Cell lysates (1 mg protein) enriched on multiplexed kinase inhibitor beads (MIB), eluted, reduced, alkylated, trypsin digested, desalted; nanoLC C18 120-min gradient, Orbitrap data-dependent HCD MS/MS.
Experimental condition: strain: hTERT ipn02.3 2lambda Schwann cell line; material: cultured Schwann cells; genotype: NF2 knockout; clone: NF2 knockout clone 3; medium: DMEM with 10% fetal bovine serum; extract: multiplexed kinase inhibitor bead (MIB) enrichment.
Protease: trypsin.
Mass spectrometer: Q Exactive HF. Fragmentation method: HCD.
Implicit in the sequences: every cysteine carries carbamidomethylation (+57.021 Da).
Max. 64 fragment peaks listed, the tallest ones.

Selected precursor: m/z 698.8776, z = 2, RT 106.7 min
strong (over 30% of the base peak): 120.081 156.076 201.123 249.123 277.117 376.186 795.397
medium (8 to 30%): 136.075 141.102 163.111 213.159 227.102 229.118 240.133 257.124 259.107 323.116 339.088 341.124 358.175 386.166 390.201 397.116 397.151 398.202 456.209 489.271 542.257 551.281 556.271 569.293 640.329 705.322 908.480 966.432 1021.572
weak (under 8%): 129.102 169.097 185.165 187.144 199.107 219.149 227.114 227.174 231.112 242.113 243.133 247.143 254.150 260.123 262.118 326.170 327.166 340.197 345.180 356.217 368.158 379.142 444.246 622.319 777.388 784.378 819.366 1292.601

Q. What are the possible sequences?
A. EFVLLPAASELAH
Estimated probability: 0.99

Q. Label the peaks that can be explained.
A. 120.081 -> immonium F, 141.102 -> internal PA-CO, 156.076 -> y1, 169.097 -> internal PA, 185.165 -> internal VL-CO, 213.159 -> internal VL, 219.149 -> internal FV-CO, 227.114 -> y2, 227.174 -> internal LL, 240.133 -> internal PAA, 243.133 -> internal EL, 247.143 -> internal FV, 249.123 -> a2, 259.107 -> b2-H2O, 277.117 -> b2, 327.166 -> internal PAAS, 340.197 -> y3, 358.175 -> b3-H2O, 376.186 -> b3, 398.202 -> y8²⁺, 456.209 -> internal PAASE, 489.271 -> b4, 556.271 -> y5, 569.293 -> internal PAASEL, 777.388 -> y8-H2O, 795.397 -> y8, 908.480 -> y9, 1021.572 -> y10